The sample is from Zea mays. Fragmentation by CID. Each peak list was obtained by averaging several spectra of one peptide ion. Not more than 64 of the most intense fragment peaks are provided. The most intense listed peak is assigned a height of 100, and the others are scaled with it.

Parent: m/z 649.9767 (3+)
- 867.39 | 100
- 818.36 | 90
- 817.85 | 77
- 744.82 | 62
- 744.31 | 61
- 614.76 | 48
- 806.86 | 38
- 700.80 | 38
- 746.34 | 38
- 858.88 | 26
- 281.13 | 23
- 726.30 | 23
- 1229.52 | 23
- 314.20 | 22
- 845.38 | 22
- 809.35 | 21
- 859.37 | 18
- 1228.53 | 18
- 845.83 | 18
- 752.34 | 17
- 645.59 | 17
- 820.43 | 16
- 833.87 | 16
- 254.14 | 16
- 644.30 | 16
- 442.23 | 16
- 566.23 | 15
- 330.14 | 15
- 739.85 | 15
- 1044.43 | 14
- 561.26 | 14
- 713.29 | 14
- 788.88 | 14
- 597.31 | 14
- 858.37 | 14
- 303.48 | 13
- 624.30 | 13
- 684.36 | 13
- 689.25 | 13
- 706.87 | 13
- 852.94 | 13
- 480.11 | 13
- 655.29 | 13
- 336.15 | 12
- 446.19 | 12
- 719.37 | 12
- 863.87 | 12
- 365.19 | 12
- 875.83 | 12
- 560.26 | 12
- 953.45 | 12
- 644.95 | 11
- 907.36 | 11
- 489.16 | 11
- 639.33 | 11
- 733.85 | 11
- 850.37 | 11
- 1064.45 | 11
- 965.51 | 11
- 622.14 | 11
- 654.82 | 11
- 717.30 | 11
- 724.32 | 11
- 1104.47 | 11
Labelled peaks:
- y4, 560.26
- y7 +N(+0.98)TM, 907.36
- y8 +H, 1044.43
- y9^2+ +S, 566.23
- y10 +P, 1228.53
- y10^2+, 614.76
- y12^2+ +TA, 700.80
- y13^2+ +S, 744.31
- y14^2+ +F, 817.85
- y15^2+ +V, 867.39
- b3 +TIV, 314.20
- y14-17^2+, 809.35
- y15-18^2+, 858.37
- y15-17^2+, 858.88
- precursor-17^3+, 644.30
- int(FST), 336.15
- y13^2+ isotope, 744.82
- y14^2+ isotope, 818.36
- y15-17^2+ isotope, 859.37
- y10 isotope, 1229.52
Candidates:
1) TIVFSTAPSHN(+0.98)TMYSYK [99%]
Formula: C88H130N20O28S | Stretches of unproven order: T1-I2, T6-A7, N11-M13, Y14-K17